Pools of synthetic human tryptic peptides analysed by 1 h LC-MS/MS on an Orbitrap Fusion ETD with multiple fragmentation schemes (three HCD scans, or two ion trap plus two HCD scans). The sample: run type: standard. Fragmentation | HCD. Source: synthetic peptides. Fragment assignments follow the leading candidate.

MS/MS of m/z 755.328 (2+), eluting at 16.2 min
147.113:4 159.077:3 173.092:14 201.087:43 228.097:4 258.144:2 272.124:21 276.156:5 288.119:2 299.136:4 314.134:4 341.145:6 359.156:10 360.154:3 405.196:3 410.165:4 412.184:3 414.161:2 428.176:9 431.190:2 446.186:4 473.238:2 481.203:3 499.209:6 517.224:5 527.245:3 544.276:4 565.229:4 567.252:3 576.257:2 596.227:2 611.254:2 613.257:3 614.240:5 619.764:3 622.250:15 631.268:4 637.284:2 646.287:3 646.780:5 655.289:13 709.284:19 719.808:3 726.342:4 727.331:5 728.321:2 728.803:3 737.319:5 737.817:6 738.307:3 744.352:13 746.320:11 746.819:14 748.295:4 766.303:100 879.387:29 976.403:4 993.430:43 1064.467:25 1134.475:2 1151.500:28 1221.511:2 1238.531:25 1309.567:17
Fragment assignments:
- y1 +K, 147.113
- y2 +E, 276.156
- y3 +E, 405.196
- y4 +C[+57.0215], 565.229
- y5 +G, 622.250
- y6 +S, 709.284
- y7 +G, 766.303
- y8 +L, 879.387
- y9 +N, 993.430
- y10 +A, 1064.467
- y11 +S, 1151.500
- y11++, 576.257
- y12 +S, 1238.531
- y12++, 619.764
- y13 +A, 1309.567
- y13++, 655.289
- y14++ +E, 719.808
- b2 +AE, 201.087
- b3 +A, 272.124
- b4 +S, 359.156
- b5 +S, 446.186
- b6 +A, 517.224
- b7 +N, 631.268
- b8 +L, 744.352
- y2-H2O, 258.144
- y7-H2O, 748.295
- y8-H2O++, 431.190
- y9-NH3, 976.403
- y11-NH3, 1134.475
- y11-H2O++, 567.252
- y12-NH3, 1221.511
- y12-NH3++, 611.254
- y13-H2O++, 646.287
- y13-NH3++, 646.780
- b4-H2O, 341.145
- b5-H2O, 428.176
- b6-H2O, 499.209
- b7-H2O, 613.257
- b7-NH3, 614.240
- b8-H2O, 726.342
- b8-NH3, 727.331
- a2, 173.092
- precursor-H2O++, 746.320
- precursor-NH3++, 746.819
- AS internal, 159.077
- EAS internal, 288.119
- SSAN internal, 360.154
Top candidate: AEASSANLGSGC[+57.0215]EEK
ID confidence: 99%
Molecular formula: C58H96N18O27S
Share of listed intensity explained: 91%
Precursor neutral mass: 1508.641 Da
Order not shown by the fragments: none